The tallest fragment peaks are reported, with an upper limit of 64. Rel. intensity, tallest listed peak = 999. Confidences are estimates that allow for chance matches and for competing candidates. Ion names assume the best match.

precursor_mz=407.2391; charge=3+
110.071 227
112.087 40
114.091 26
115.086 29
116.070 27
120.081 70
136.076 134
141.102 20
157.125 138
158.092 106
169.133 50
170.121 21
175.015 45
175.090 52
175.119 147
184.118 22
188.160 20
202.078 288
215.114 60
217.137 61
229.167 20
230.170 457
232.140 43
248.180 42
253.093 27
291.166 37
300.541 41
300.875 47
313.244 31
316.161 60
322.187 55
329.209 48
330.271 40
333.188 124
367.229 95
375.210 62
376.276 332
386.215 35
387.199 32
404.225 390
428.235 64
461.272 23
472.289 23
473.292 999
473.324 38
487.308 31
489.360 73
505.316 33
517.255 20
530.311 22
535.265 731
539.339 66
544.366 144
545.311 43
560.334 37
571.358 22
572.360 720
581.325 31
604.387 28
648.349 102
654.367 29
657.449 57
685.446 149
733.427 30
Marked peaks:
112.087,immonium R-17
158.092,y1-17
175.119,y1
215.114,y2-17
230.170,intact tag
232.140,y2
316.161,y3-17
330.271,a1
333.188,y3
386.215,y4-18
387.199,y4-17
404.225,y4
473.292,b2
517.255,y5-18
535.265,y5
544.366,a3
572.360,b3
648.349,y6
657.449,a4
685.446,b4
Matches: {"K(tmt)DVIMATGR": "good"}
PTMs: a TMT 6/10/11-plex tag on K1 | Elemental formula: C49[13C]4H95N14[15N]O15S | Theoretical neutral mass: 1218.6957 Da | Precursor error: -0.2 ppm | Cleavages seen: 7 of 8 | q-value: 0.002 | Neutral mass: 1218.695 Da

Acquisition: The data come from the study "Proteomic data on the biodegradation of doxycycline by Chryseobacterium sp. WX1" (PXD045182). The sample was taken from Chryseobacterium sp. P567. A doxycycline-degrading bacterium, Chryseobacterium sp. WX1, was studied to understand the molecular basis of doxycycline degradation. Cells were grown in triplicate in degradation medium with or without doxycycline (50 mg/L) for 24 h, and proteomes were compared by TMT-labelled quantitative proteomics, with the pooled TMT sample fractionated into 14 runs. Experimental condition: strain: WX1; material: cells; time: 24 h; medium: doxycycline degradation medium. The proteins underwent trypsin digestion. MS instrument: Orbitrap Exploris 480 | fragmentation: HCD.